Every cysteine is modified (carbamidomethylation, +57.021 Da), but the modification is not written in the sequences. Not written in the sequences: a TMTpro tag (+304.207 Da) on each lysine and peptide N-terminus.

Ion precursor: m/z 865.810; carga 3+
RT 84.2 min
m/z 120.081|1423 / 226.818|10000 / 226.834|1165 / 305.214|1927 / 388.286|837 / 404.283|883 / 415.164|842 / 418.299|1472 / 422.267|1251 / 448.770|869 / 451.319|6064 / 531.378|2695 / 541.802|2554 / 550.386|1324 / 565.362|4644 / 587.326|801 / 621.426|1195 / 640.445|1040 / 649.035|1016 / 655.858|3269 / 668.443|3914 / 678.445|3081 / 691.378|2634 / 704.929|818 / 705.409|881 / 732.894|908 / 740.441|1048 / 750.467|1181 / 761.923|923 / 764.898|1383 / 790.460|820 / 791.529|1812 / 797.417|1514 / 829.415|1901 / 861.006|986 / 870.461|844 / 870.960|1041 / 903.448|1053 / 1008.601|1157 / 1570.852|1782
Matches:
1. IIHPMGEIDAM[Oxidation]EFLINK, almost certain
Molecular formula: C105[13C]14H193N23[15N]4O32S2
Calculated mass: 2594.4097 Da
Labelled peaks: 120.08 -> imm. F; 305.21 -> tag ion; 415.16 -> internal PMGE; 418.30 -> b1; 448.77 -> b5++; 451.32 -> y1; 531.38 -> b2; 541.80 -> b7++; 565.36 -> y2; 640.45 -> a3; 655.86 -> b9++; 668.44 -> b3; 678.45 -> y3; 691.38 -> b10++; 764.90 -> b11++; 791.53 -> y4; 829.42 -> b12++

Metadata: The peptides come from proteins digested with trypsin. MS used: Orbitrap Fusion Lumos.